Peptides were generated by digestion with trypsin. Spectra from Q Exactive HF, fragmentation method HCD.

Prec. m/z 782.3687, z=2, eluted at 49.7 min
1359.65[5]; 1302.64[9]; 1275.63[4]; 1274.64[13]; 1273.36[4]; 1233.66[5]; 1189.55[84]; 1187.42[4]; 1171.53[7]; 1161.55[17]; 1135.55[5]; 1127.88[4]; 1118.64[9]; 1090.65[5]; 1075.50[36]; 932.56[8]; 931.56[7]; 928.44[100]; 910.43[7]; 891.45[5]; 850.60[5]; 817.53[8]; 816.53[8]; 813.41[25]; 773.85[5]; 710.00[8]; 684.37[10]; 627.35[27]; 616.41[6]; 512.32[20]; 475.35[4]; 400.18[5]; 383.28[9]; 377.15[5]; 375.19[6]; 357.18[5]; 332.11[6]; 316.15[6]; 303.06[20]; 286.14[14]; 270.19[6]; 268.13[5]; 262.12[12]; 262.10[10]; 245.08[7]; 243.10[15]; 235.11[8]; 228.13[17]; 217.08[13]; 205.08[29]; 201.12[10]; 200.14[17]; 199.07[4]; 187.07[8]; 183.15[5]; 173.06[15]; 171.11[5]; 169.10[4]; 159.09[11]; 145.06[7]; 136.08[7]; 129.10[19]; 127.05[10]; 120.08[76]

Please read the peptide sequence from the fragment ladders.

Precursor: m/z 782.3687; charge: 2+; neutral mass: 1562.723 Da.

Reading from the C-terminal end, the y series starts at water plus a proton (19.018):
y ion 205.08: +186.06 = a gap that may be W, or A + D, or E + G (this step gives no order)
y ion 262.10: +57.02 = G
y ion 375.19: +113.09 = L/I
Taking the last y ion from MH+ leaves 1188.54 = residues not identified by this step

b ladder as read from the N-terminus, with a proton (1.007) as the base:
b2 270.19: +269.18 = a gap that may be L/I + R (this step gives no order)
b3 383.28: +113.09 = L/I
b4 512.32: +129.04 = E
b5 627.35: +115.03 = D
b6 684.37: +57.02 = G
b7 813.41: +129.04 = E
b8 928.44: +115.03 = D
b9 1075.50: +147.06 = F
b10 1189.55: +114.05 = N
b11 1302.64: +113.09 = L/I
b12 1359.65: +57.01 = G
Interval from the last b ion to the full peptide (MH+ less H2O): 186.07 = a gap that may be W, or A + D, or E + G (this step gives no order)

Partial sequence: {269.18}LEDGEDFNLG{186.06}. Mass does not tell L from I, so L stands for either.

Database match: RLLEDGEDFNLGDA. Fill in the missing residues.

- RL: calculated 269.185, observed 269.18
- DA: calculated 186.064, observed 186.06
Its calculated mass is 1562.721 Da, and the precursor gives 1562.723.

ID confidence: high
Ion assignments: b8+ = 928.44; b10+ = 1189.55; imm(F) = 120.08; b9+ = 1075.50; y2+ = 205.08; b5+ = 627.35; b7+ = 813.41; b4+ = 512.32; a10+ = 1161.55; NL-CO internal = 200.14; NL internal = 228.13; DG internal = 173.06; LGD internal = 286.14; a11+ = 1274.64; ED-CO internal = 217.08; FN internal = 262.12; b6+ = 684.37; y3+ = 262.10; b3+ = 383.28; b11+ = 1302.64; y2-H2O+ = 187.07; ED internal = 245.08; DG-CO internal = 145.06; b10-H2O+ = 1171.53; b8-H2O+ = 910.43; b2+ = 270.19; y4+ = 375.19; LG internal = 171.11; b12+ = 1359.65; y4-H2O+ = 357.18; prec-NH3++ = 773.85; DFN internal = 377.15; NLGD internal = 400.18